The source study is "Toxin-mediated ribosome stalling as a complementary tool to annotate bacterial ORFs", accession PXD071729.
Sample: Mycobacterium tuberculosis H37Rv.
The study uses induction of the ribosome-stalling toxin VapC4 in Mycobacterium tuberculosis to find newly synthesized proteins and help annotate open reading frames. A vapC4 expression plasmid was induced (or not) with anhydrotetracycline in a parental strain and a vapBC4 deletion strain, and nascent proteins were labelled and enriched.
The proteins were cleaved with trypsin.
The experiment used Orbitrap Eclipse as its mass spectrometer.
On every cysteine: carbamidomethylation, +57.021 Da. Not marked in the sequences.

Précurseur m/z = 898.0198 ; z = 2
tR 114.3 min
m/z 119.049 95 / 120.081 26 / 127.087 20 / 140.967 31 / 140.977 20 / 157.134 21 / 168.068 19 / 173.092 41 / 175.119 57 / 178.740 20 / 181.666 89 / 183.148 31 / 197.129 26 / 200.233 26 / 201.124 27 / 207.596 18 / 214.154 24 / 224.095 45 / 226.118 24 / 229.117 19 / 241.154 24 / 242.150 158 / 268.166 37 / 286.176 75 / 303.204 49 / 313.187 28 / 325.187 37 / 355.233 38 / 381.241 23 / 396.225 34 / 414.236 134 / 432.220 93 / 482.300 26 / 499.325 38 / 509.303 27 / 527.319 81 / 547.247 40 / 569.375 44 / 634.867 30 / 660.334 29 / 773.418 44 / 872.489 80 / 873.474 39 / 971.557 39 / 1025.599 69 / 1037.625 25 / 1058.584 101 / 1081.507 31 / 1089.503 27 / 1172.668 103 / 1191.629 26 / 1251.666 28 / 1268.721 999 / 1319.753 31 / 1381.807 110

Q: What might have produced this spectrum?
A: TALQLPLSVVLIDAGER - near certain

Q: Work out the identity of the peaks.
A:
- b2, 173.092
- y1, 175.119
- internal LS, 201.124
- internal LQ-CO, 214.154
- internal ID, 229.117
- internal LQ, 242.150
- b3-H2O, 268.166
- b3, 286.176
- internal ALQ, 313.187
- internal LQL, 355.233
- b4-H2O, 396.225
- b4, 414.236
- y4, 432.220
- a5, 499.325
- b5-H2O, 509.303
- b5, 527.319
- y5, 547.247
- y12²⁺, 634.867
- y6, 660.334
- y7, 773.418
- y8, 872.489
- y9, 971.557
- y10, 1058.584
- y12, 1268.721
- y13, 1381.807

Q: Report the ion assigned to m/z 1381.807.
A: You are looking at y13 at m/z 1381.807, which corresponds to the last 13 residues (LPLSVVLIDAGER), charge 1+.

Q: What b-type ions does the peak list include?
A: b2, b3, b4 and b5.

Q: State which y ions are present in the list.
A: y1, y4, y5, y6, y7, y8, y9, y10, y12 and y13.

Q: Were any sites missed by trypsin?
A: Missed cleavages: none.